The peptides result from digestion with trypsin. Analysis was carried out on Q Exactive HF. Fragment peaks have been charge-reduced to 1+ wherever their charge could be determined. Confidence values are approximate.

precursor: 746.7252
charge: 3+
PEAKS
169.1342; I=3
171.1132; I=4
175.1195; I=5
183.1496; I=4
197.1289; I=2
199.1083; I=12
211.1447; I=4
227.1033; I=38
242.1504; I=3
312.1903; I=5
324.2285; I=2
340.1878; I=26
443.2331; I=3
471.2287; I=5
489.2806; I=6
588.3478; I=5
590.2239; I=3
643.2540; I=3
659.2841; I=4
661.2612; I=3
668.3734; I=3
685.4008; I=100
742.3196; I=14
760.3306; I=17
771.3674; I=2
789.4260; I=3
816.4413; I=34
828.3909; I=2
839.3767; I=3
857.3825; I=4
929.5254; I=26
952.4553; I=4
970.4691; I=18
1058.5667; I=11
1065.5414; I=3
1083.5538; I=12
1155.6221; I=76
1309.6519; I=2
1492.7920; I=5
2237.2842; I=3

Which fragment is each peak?
169.1342 [int PV-28], 171.1132 [b2], 175.1195 [y1], 183.1496 [int PI-28], 197.1289 [int PV], 199.1083 [int TP], 211.1447 [int PI], 227.1033 [int PE], 242.1504 [b3], 312.1903 [int TPI], 324.2285 [int PII], 340.1878 [int IPE], 471.2287 [int PEIM], 489.2806 [y4], 588.3478 [y5], 659.2841 [b7], 668.3734 [y6-17], 685.4008 [y6], 742.3196 [b8-18], 760.3306 [b8], 816.4413 [y7], 839.3767 [b9-18], 857.3825 [b9], 929.5254 [y8], 952.4553 [b10-18], 970.4691 [b10], 1058.5667 [y9], 1065.5414 [b11-18], 1083.5538 [b11], 1155.6221 [y10], 1309.6519 [b13]

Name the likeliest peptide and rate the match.
VAAAGC(+57.02)ETPIIPEIMPVTNVR - 0.99

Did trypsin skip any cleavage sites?
None were missed.